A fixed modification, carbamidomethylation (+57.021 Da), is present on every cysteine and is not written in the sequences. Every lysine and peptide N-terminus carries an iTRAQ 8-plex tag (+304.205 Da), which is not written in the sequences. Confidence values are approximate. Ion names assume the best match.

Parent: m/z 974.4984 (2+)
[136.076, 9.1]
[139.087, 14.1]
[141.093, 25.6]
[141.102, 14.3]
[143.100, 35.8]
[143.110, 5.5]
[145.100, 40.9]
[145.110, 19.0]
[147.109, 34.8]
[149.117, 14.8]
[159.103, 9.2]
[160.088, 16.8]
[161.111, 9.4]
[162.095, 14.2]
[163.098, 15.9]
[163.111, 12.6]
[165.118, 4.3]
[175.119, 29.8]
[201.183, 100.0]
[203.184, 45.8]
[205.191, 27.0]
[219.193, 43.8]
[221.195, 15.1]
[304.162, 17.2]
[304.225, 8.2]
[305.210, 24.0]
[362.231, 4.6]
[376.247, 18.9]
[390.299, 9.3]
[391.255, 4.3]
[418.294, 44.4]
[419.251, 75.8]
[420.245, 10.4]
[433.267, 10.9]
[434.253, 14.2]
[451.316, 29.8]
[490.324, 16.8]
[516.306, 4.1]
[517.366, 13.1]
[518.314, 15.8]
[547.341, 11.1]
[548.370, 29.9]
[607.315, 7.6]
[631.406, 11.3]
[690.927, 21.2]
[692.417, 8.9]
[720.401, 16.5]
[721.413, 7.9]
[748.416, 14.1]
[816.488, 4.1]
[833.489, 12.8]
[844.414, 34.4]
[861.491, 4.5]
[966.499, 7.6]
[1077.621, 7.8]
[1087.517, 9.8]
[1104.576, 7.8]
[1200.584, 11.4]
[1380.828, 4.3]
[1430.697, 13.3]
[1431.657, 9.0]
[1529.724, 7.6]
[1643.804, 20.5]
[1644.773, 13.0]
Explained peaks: 175.12 y1+, 304.16 y2+, 305.21 whole tag, 391.26 a1+, 419.25 b1+, 490.32 a2+, 518.31 b2+, 748.42 b4+, 844.41 y7+, 861.49 b5+, 1087.52 y9+, 1104.58 b7+, 1200.58 y10+, 1430.70 y12+, 1529.72 y13+
Candidate sequences:
1. NVTELNEPLSNEER | 0.99
Modified residues: only the fixed ones | Molecular formula: C74[13C]7H134N23[15N]O31 | Precursor mass error: -1.5 ppm | Matched intensity: 24% | From protein: 14-3-3 protein gamma (YWHAG, P61981) | Observed mass: 1946.982 Da | Residues whose order the peaks leave open: T3-E4, N6-E7, P8-E12

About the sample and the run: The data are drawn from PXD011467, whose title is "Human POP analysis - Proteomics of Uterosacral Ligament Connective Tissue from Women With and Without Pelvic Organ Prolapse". The sample material stems from Homo sapiens. The study looks for proteins that differ in uterosacral ligament connective tissue between women with pelvic organ prolapse and control women. Tissue from four prolapse patients and four controls was labelled with iTRAQ, and the labelled samples were pooled and analysed together; candidates were checked by western blot. The sample: material: uterosacral ligament connective tissue. Digest: trypsin. For these measurements the instrument was Q Exactive.